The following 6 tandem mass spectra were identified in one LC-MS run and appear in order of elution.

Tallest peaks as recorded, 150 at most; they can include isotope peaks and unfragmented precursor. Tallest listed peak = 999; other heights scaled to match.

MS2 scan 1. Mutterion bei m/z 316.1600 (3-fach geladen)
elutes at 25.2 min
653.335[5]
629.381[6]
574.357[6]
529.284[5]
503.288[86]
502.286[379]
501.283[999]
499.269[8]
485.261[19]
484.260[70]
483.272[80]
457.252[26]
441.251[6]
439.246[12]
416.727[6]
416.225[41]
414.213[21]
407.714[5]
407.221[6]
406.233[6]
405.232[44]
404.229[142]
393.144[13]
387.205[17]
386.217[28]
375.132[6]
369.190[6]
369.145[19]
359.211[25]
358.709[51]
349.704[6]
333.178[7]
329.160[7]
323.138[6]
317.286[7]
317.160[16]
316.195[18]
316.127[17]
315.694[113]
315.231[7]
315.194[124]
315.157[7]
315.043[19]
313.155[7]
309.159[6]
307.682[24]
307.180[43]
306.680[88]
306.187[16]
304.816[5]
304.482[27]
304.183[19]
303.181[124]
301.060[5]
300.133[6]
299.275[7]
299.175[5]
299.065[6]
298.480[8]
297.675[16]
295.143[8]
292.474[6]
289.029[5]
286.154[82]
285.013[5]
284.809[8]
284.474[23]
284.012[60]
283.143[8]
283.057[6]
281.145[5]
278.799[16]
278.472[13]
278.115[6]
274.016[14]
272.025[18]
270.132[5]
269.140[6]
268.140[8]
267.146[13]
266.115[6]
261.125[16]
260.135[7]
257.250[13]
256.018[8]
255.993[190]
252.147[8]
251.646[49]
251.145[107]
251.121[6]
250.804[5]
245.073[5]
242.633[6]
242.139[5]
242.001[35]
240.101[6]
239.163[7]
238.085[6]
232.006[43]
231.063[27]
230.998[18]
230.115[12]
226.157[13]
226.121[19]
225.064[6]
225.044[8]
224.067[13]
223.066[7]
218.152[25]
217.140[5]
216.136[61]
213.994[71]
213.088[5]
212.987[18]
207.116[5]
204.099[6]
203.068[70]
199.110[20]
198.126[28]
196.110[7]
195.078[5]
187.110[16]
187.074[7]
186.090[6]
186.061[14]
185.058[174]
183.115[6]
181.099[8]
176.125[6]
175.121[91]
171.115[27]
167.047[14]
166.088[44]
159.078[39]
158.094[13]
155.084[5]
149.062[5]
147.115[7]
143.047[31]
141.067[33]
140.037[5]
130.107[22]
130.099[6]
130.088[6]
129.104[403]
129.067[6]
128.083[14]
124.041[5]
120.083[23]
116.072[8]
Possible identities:
1. DDSKPTQR	99%
Ion assignments: 175.121 [y1] | 303.181 [y2] | 404.229 [y3] | 501.283 [y4] | 251.145 [y4(2+)] | 629.381 [y5] | 358.709 [y6(2+)] | 416.225 [y7(2+)] | 231.063 [b2] | 158.094 [y1-17] | 286.154 [y2-17] | 386.217 [y3-18] | 387.205 [y3-17] | 483.272 [y4-18] | 484.260 [y4-17] | 242.139 [y4-18(2+)] | 242.633 [y4-17(2+)] | 306.187 [y5-18(2+)] | 306.680 [y5-17(2+)] | 349.704 [y6-18(2+)] | 407.221 [y7-18(2+)] | 407.714 [y7-17(2+)] | 203.068 [a2] | 171.115 [int. PT-28] | 181.099 [int. PT-18] | 198.126 [int. SK-18] | 199.110 [int. PT] | 216.136 [int. SK] | 226.157 [int. KP] | 230.115 [int. TQ] | 176.125 [y1+i] | 217.140 [int. SK+i] | 251.646 [y4(2+)+i] | 252.147 [y4(2+)+2i] | 304.183 [y2+i] | 307.180 [y5-17(2+)+i] | 307.682 [y5-17(2+)+2i] | 359.211 [y6(2+)+i] | 405.232 [y3+i] | 406.233 [y3+2i] | 416.727 [y7(2+)+i] | 485.261 [y4-17+i] | 502.286 [y4+i] | 503.288 [y4+2i]

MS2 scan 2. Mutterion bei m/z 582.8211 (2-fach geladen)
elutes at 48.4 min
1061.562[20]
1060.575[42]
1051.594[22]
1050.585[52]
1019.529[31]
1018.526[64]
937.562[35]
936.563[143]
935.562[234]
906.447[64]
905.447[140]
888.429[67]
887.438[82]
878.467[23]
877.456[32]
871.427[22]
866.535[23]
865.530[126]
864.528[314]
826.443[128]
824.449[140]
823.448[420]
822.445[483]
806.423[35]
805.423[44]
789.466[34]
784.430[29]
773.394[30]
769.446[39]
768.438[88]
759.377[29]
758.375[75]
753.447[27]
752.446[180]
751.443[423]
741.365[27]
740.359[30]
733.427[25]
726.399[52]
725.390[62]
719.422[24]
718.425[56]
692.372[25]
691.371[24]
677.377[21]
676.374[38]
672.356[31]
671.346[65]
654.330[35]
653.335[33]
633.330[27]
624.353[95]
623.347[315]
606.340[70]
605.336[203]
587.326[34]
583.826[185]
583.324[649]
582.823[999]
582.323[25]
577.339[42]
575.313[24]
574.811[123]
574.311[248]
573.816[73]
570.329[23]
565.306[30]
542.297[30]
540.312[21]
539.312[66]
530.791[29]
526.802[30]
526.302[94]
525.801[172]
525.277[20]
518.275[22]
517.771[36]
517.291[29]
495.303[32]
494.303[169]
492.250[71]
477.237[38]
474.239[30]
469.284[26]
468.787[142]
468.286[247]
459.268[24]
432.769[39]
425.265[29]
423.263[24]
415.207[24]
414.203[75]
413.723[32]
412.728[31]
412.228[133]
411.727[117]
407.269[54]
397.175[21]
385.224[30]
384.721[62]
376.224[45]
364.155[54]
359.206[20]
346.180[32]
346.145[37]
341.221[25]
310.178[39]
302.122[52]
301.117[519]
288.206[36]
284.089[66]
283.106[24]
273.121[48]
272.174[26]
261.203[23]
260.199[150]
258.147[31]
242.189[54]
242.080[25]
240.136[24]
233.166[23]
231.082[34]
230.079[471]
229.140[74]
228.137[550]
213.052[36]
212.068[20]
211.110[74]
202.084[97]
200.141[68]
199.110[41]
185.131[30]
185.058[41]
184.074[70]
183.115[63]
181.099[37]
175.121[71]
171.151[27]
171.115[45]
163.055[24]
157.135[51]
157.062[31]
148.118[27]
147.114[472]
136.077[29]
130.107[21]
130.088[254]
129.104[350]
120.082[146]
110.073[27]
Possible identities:
1. [Carbamyl]-WALKESFIK	90%
Ion assignments: 147.114 [y1] | 260.199 [y2] | 407.269 [y3] | 494.303 [y4] | 623.347 [y5] | 751.443 [y6] | 376.224 [y6(2+)] | 864.528 [y7] | 432.769 [y7(2+)] | 935.562 [y8] | 468.286 [y8(2+)] | 129.104 [y1-18] | 130.088 [y1-17] | 242.189 [y2-18] | 605.336 [y5-18] | 733.427 [y6-18] | 654.330 [b5-17] | 888.429 [b7-17] | 574.311 [parent-17(2+)] | 157.135 [int. AL-28] | 185.131 [int. AL] | 240.136 [int. KE-18] | 258.147 [int. KE] | 346.145 [int. ESF-18] | 364.155 [int. ESF] | 477.237 [int. ESFI] | 492.250 [int. KESF] | 120.082 [immonium F] | 130.107 [y1-18+i] | 148.118 [y1+i] | 261.203 [y2+i] | 468.787 [y8(2+)+i] | 495.303 [y4+i] | 574.811 [parent-17(2+)+i] | 575.313 [parent-17(2+)+2i] | 606.340 [y5-18+i] | 752.446 [y6+i] | 753.447 [y6+2i] | 865.530 [y7+i] | 866.535 [y7+2i] | 936.563 [y8+i] | 937.562 [y8+2i]
Probable second peptide in the scan: LNIPWNHIR [z=2] - 175.121 [y1] | 228.137 [b2] | 288.206 [y2] | 341.221 [b3] | 425.265 [y3] | 539.312 [y4] | 624.353 [b5] | 725.390 [y5] | 822.445 [y6]

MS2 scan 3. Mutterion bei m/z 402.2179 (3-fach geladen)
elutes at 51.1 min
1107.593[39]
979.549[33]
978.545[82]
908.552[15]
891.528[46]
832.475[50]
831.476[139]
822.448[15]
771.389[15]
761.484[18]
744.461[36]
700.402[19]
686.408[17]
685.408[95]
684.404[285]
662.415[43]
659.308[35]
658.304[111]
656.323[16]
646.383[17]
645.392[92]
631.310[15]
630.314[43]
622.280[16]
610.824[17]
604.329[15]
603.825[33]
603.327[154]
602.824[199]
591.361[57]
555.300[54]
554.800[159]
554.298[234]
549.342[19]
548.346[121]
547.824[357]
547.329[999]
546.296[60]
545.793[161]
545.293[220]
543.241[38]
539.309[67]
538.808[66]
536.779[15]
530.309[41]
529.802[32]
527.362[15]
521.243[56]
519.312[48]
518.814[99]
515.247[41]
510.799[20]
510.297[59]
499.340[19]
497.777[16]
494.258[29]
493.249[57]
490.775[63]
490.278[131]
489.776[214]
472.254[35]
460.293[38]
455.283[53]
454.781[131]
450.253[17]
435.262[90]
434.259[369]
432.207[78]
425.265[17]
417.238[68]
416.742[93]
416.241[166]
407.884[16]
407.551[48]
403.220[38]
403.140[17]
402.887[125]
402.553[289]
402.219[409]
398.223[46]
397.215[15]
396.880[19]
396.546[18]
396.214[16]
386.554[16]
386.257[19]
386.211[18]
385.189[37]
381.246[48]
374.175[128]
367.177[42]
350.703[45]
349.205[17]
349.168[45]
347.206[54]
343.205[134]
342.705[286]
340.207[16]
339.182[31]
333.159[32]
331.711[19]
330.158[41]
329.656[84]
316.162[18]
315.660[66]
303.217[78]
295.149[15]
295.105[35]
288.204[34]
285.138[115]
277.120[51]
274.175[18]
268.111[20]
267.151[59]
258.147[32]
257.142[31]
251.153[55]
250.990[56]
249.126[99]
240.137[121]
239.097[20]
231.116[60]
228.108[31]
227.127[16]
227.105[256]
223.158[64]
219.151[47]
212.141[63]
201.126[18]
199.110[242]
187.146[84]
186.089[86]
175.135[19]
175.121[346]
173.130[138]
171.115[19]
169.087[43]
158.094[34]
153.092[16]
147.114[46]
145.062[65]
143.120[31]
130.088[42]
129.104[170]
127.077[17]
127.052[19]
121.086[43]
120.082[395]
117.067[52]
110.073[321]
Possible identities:
1. PEFFHIMKR	99%
Ion assignments: 175.121 [y1] | 303.217 [y2] | 434.259 [y3] | 274.175 [y4(2+)] | 684.404 [y5] | 342.705 [y5(2+)] | 831.476 [y6] | 416.241 [y6(2+)] | 978.545 [y7] | 489.776 [y7(2+)] | 1107.593 [y8] | 554.298 [y8(2+)] | 227.105 [b2] | 374.175 [b3] | 521.243 [b4] | 658.304 [b5] | 329.656 [b5(2+)] | 771.389 [b6] | 158.094 [y1-17] | 545.293 [y8-18(2+)] | 199.110 [a2] | 493.249 [a4] | 630.314 [a5] | 396.214 [parent-18(3+)] | 396.546 [parent-17(3+)] | 402.219 [parent(3+)] | 602.824 [parent(2+)] | 223.158 [int. HI-28] | 249.126 [int. EF-28] | 251.153 [int. HI] | 257.142 [int. FH-28] | 267.151 [int. FF-28] | 277.120 [int. EF] | 285.138 [int. FH] | 295.149 [int. FF] | 398.223 [int. FHI] | 432.207 [int. FFH] | 110.073 [immonium H] | 120.082 [immonium F] | 121.086 [immonium F+i] | 228.108 [b2+i] | 330.158 [b5(2+)+i] | 343.205 [y5(2+)+i] | 396.880 [parent-17(3+)+i] | 397.215 [parent-17(3+)+2i] | 402.553 [parent(3+)+i] | 402.887 [parent(3+)+2i] | 403.220 [parent(3+)+3i] | 416.742 [y6(2+)+i] | 435.262 [y3+i] | 490.278 [y7(2+)+i] | 490.775 [y7(2+)+2i] | 545.793 [y8-18(2+)+i] | 546.296 [y8-18(2+)+2i] | 554.800 [y8(2+)+i] | 555.300 [y8(2+)+2i] | 603.327 [parent(2+)+i] | 603.825 [parent(2+)+2i] | 604.329 [parent(2+)+3i] | 659.308 [b5+i] | 685.408 [y5+i] | 686.408 [y5+2i] | 832.475 [y6+i] | 979.549 [y7+i]

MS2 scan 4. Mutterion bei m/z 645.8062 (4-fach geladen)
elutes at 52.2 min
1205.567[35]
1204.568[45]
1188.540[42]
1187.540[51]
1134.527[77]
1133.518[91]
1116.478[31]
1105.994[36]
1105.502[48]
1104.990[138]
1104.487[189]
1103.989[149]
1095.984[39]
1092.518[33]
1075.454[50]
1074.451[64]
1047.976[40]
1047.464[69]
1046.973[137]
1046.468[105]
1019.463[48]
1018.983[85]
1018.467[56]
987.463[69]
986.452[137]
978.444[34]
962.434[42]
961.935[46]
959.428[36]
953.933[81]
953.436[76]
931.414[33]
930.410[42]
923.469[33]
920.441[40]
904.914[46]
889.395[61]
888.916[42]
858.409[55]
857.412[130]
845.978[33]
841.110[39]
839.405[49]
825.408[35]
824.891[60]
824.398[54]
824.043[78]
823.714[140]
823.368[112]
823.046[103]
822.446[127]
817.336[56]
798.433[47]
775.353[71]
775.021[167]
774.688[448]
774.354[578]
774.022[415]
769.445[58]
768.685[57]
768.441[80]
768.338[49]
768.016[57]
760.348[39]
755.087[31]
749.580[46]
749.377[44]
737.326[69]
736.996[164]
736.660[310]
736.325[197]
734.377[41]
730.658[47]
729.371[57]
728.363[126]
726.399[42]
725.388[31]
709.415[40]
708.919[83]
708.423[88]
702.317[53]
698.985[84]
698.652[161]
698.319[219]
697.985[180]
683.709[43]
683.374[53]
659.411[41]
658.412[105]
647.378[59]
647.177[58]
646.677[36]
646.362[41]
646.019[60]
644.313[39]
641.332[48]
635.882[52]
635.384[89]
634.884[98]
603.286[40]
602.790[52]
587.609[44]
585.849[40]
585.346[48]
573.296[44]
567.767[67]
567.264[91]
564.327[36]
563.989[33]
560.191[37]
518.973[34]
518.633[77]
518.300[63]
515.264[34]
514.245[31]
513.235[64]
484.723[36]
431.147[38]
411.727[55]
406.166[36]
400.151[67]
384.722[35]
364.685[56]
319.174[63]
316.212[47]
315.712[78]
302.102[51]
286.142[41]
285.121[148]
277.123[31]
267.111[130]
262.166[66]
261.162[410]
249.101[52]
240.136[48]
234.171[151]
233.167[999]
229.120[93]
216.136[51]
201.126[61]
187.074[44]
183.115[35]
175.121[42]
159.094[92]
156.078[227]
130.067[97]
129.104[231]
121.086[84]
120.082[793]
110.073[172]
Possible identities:
1. LFLDGEEEKEWAFEESKIDEH	99%
Ion assignments: 156.078 [y1] | 285.121 [y2] | 400.151 [y3] | 513.235 [y4] | 641.332 [y5] | 728.363 [y6] | 364.685 [y6(2+)] | 857.412 [y7] | 986.452 [y8] | 1133.518 [y9] | 567.264 [y9(2+)] | 1204.568 [y10] | 602.790 [y10(2+)] | 760.348 [y12(2+)] | 824.398 [y13(2+)] | 888.916 [y14(2+)] | 953.436 [y15(2+)] | 1046.468 [y17(2+)] | 697.985 [y17(3+)] | 1103.989 [y18(2+)] | 736.325 [y18(3+)] | 774.022 [y19(3+)] | 823.046 [y20(3+)] | 261.162 [b2] | 267.111 [y2-18] | 839.405 [y7-18] | 484.723 [y8-18(2+)] | 1187.540 [y10-17] | 961.935 [b16-17(2+)] | 233.167 [a2] | 187.074 [int. GE] | 201.126 [int. LD-28] | 216.136 [int. SK] | 229.120 [int. LD] | 277.123 [int. FE] | 286.142 [int. LDG] | 302.102 [int. DGE] | 406.166 [int. FEE] | 431.147 [int. DGEE] | 515.264 [int. KEWA] | 110.073 [immonium H] | 120.082 [immonium F] | 159.094 [immonium W] | 121.086 [immonium F+i] | 234.171 [a2+i] | 262.166 [b2+i] | 567.767 [y9(2+)+i] | 603.286 [y10(2+)+i] | 698.319 [y17(3+)+i] | 698.652 [y17(3+)+2i] | 698.985 [y17(3+)+3i] | 729.371 [y6+i] | 736.660 [y18(3+)+i] | 736.996 [y18(3+)+2i] | 737.326 [y18(3+)+3i] | 774.354 [y19(3+)+i] | 774.688 [y19(3+)+2i] | 775.021 [y19(3+)+3i] | 858.409 [y7+i] | 953.933 [y15(2+)+i] | 962.434 [b16-17(2+)+i] | 987.463 [y8+i] | 1046.973 [y17(2+)+i] | 1104.487 [y18(2+)+i] | 1104.990 [y18(2+)+2i] | 1134.527 [y9+i] | 1188.540 [y10-17+i] | 1205.567 [y10+i]

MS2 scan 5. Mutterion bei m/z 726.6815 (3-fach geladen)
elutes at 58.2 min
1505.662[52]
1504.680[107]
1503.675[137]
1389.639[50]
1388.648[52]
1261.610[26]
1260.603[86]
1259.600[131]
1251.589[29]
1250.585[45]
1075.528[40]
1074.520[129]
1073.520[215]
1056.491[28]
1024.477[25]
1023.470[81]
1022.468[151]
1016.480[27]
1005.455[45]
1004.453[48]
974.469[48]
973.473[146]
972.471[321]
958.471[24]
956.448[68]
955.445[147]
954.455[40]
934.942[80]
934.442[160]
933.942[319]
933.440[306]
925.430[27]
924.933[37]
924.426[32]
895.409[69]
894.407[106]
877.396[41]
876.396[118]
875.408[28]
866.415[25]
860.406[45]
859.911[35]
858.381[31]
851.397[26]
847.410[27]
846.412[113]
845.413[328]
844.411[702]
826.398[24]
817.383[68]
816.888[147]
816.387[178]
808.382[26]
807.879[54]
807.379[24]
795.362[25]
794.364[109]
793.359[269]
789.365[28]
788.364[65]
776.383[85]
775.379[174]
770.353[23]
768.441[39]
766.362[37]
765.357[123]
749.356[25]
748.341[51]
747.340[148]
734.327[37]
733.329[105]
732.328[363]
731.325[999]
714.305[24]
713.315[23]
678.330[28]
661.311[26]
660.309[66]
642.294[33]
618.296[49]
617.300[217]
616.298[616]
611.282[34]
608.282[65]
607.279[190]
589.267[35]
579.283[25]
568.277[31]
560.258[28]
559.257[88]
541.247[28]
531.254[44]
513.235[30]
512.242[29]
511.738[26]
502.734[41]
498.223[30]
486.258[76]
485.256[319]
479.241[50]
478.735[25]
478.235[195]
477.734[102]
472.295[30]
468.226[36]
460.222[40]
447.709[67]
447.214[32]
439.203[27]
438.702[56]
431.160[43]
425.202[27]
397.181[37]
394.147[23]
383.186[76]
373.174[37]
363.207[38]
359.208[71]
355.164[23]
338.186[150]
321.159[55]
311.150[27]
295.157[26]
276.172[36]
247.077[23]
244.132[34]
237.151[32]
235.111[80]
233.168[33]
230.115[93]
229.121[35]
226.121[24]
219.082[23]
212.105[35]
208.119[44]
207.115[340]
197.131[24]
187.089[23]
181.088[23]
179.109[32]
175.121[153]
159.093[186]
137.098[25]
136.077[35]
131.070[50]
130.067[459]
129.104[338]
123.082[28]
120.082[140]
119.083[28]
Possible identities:
1. [Carbamyl]-IRSFKDEWTQLDMFYR	90%
Ion assignments: 175.121 [y1] | 338.186 [y2] | 485.256 [y3] | 616.298 [y4] | 731.325 [y5] | 844.411 [y6] | 972.471 [y7] | 1073.520 [y8] | 1259.600 [y9] | 1388.648 [y10] | 1503.675 [y11] | 816.387 [y12(2+)] | 933.440 [y14(2+)] | 321.159 [y2-17] | 468.226 [y3-17] | 713.315 [y5-18] | 714.305 [y5-17] | 826.398 [y6-18] | 954.455 [y7-18] | 955.445 [y7-17] | 477.734 [y7-18(2+)] | 1056.491 [y8-17] | 807.379 [y12-18(2+)] | 807.879 [y12-17(2+)] | 924.426 [y14-18(2+)] | 129.104 [a1] | 207.115 [int. SF-28] | 212.105 [int. TQ-18] | 219.082 [int. DM-28] | 229.121 [int. LD] | 230.115 [int. TQ] | 235.111 [int. SF] | 244.132 [int. KD] | 247.077 [int. DM] | 276.172 [int. FK] | 355.164 [int. KDE-18] | 363.207 [int. SFK] | 373.174 [int. KDE] | 394.147 [int. DMF] | 431.160 [int. DEW] | 478.235 [int. SFKD] | 559.257 [int. KDEW] | 120.082 [immonium F] | 136.077 [immonium Y] | 159.093 [immonium W] | 208.119 [int. SF-28+i] | 479.241 [int. SFKD+i] | 486.258 [y3+i] | 560.258 [int. KDEW+i] | 617.300 [y4+i] | 732.328 [y5+i] | 733.329 [y5+2i] | 734.327 [y5+3i] | 808.382 [y12-17(2+)+i] | 816.888 [y12(2+)+i] | 817.383 [y12(2+)+2i] | 845.413 [y6+i] | 846.412 [y6+2i] | 847.410 [y6+3i] | 924.933 [y14-18(2+)+i] | 925.430 [y14-18(2+)+2i] | 933.942 [y14(2+)+i] | 934.442 [y14(2+)+2i] | 934.942 [y14(2+)+3i] | 956.448 [y7-17+i] | 973.473 [y7+i] | 974.469 [y7+2i] | 1074.520 [y8+i] | 1075.528 [y8+2i] | 1260.603 [y9+i] | 1261.610 [y9+2i] | 1389.639 [y10+i] | 1504.680 [y11+i]

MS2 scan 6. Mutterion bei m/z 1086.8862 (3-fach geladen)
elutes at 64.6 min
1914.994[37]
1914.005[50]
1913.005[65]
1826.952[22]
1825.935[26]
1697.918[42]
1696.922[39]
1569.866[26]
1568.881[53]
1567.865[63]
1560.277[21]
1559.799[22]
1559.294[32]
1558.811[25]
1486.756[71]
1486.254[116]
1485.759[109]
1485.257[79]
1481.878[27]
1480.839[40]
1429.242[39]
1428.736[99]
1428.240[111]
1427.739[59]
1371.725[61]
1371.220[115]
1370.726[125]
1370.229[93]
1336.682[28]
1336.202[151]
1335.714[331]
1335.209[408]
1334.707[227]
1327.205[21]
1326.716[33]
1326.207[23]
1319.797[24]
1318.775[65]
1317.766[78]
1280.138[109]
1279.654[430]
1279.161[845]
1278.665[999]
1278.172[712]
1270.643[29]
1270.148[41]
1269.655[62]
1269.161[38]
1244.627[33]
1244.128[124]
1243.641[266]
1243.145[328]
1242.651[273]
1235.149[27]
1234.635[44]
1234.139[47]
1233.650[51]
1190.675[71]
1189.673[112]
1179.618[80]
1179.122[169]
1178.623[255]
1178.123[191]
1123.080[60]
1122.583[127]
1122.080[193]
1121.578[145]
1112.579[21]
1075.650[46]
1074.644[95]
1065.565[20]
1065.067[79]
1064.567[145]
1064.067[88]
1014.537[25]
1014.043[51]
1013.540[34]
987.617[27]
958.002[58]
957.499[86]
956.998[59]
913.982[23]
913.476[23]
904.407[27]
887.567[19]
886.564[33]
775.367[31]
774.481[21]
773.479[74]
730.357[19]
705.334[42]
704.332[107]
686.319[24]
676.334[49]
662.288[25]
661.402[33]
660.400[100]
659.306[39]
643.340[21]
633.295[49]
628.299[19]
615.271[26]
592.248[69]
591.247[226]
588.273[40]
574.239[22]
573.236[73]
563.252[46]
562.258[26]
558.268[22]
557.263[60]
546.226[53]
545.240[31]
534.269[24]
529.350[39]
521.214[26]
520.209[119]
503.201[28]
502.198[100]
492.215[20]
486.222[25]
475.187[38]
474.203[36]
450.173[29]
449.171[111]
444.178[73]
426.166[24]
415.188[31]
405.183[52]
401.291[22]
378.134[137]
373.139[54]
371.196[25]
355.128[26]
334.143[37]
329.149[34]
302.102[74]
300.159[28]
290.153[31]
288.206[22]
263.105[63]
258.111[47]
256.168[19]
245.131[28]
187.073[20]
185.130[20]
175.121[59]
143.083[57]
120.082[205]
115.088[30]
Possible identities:
1. AAFDDAIAELDTLSEESYKDSTLIMQLLR	90%
Ion assignments: 175.121 [y1] | 288.206 [y2] | 401.291 [y3] | 529.350 [y4] | 660.400 [y5] | 773.479 [y6] | 886.564 [y7] | 987.617 [y8] | 1074.644 [y9] | 1189.673 [y10] | 1317.766 [y11] | 1480.839 [y12] | 1567.865 [y13] | 1696.922 [y14] | 913.476 [y15(2+)] | 1913.005 [y16] | 956.998 [y16(2+)] | 1013.540 [y17(2+)] | 1064.067 [y18(2+)] | 1121.578 [y19(2+)] | 1178.123 [y20(2+)] | 1242.651 [y21(2+)] | 1278.172 [y22(2+)] | 1334.707 [y23(2+)] | 1370.229 [y24(2+)] | 1427.739 [y25(2+)] | 1485.257 [y26(2+)] | 143.083 [b2] | 290.153 [b3] | 405.183 [b4] | 520.209 [b5] | 591.247 [b6] | 704.332 [b7] | 775.367 [b8] | 904.407 [b9] | 1112.579 [y19-18(2+)] | 1233.650 [y21-18(2+)] | 1269.161 [y22-18(2+)] | 502.198 [b5-18] | 573.236 [b6-18] | 686.319 [b7-18] | 115.088 [a2] | 492.215 [a5] | 563.252 [a6] | 676.334 [a7] | 185.130 [int. AI] | 187.073 [int. DA] | 256.168 [int. AIA] | 263.105 [int. FD] | 300.159 [int. DAI] | 302.102 [int. DDA] | 334.143 [int. AFD] | 371.196 [int. DAIA] | 378.134 [int. FDD] | 415.188 [int. DDAI] | 449.171 [int. AFDD] | 120.082 [immonium F] | 450.173 [int. AFDD+i] | 503.201 [b5-18+i] | 521.214 [b5+i] | 574.239 [b6-18+i] | 592.248 [b6+i] | 661.402 [y5+i] | 705.334 [b7+i] | 774.481 [y6+i] | 887.567 [y7+i] | 913.982 [y15(2+)+i] | 957.499 [y16(2+)+i] | 958.002 [y16(2+)+2i] | 1014.043 [y17(2+)+i] | 1014.537 [y17(2+)+2i] | 1064.567 [y18(2+)+i] | 1065.067 [y18(2+)+2i] | 1065.565 [y18(2+)+3i] | 1075.650 [y9+i] | 1122.080 [y19(2+)+i] | 1122.583 [y19(2+)+2i] | 1123.080 [y19(2+)+3i] | 1178.623 [y20(2+)+i] | 1179.122 [y20(2+)+2i] | 1179.618 [y20(2+)+3i] | 1190.675 [y10+i] | 1243.145 [y21(2+)+i] | 1243.641 [y21(2+)+2i] | 1269.655 [y22-18(2+)+i] | 1270.148 [y22-18(2+)+2i] | 1270.643 [y22-18(2+)+3i] | 1278.665 [y22(2+)+i] | 1279.161 [y22(2+)+2i] | 1279.654 [y22(2+)+3i] | 1318.775 [y11+i] | 1335.209 [y23(2+)+i] | 1335.714 [y23(2+)+2i] | 1370.726 [y24(2+)+i] | 1371.220 [y24(2+)+2i] | 1371.725 [y24(2+)+3i] | 1428.240 [y25(2+)+i] | 1428.736 [y25(2+)+2i] | 1429.242 [y25(2+)+3i] | 1485.759 [y26(2+)+i] | 1486.254 [y26(2+)+2i] | 1486.756 [y26(2+)+3i] | 1568.881 [y13+i] | 1697.918 [y14+i] | 1914.005 [y16+i] | 1914.994 [y16+2i]

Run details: Source species: Homo sapiens. Peptide fragmentation: HCD.